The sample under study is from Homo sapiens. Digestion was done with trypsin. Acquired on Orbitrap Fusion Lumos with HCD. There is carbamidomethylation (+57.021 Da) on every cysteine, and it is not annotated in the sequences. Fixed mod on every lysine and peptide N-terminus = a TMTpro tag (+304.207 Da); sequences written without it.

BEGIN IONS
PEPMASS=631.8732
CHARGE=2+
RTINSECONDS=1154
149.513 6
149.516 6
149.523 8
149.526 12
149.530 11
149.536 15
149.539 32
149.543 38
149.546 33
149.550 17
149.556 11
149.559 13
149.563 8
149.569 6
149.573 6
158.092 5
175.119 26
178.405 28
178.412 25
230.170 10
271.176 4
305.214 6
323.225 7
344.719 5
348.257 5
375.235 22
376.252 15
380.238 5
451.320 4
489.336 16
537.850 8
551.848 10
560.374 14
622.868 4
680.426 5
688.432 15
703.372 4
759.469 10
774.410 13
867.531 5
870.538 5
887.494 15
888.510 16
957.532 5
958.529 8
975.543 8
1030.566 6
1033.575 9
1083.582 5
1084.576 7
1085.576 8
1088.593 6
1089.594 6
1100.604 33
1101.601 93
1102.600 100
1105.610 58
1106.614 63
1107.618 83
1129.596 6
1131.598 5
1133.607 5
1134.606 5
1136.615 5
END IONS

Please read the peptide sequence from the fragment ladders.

Precursor m/z = 631.8732, charge = 2+, neutral mass = 1261.732 Da.

y ions: C-terminus first, starting mass water plus a proton (19.018):
y1 175.119: +156.101 = R
y3 375.235: +200.116 = a gap that could be L/I + S, or T + V
y(n) 703.372: +328.137 = a gap of unknown composition
y(n) 774.410: +71.038 = A
y(n) 887.494: +113.084 = L/I
End of the y ladder to MH+: 375.25 = A with the terminal +304.21

Take a proton (1.007) as the start and read the b series from the N-terminus:
b1 376.252: +375.245 = A with the terminal +304.21
b2 489.336: +113.084 = L/I
b3 560.374: +71.038 = A
b4 688.432: +128.058 = Q
b5 759.469: +71.037 = A
b6 888.510: +129.041 = E
b7 975.543: +87.033 = S
The whole peptide (MH+ - H2O) lies 269.19 above the last b ion, matching a gap that could be L/I + R

Given the precursor mass, the b ion at 975.543 and the y ion at 175.119 break bonds that are 113.08 apart: L/I

Assigned peptide AIAQAESLR, theoretical mass 1261.731 Da. Note that the steps do not separate L from I.

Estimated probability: 0.99
Peaks accounted for: y1-17 158.092 | y1 175.119 | y2-17 271.176 | whole tag 305.214 | a1 348.257 | y3 375.235 | b1 376.252 | b2 489.336 | b3 560.374 | prec-18(2+) 622.868 | b4 688.432 | y6 703.372 | b5 759.469 | y7 774.410 | y8 887.494 | b6 888.510 | b7-18 957.532 | b7 975.543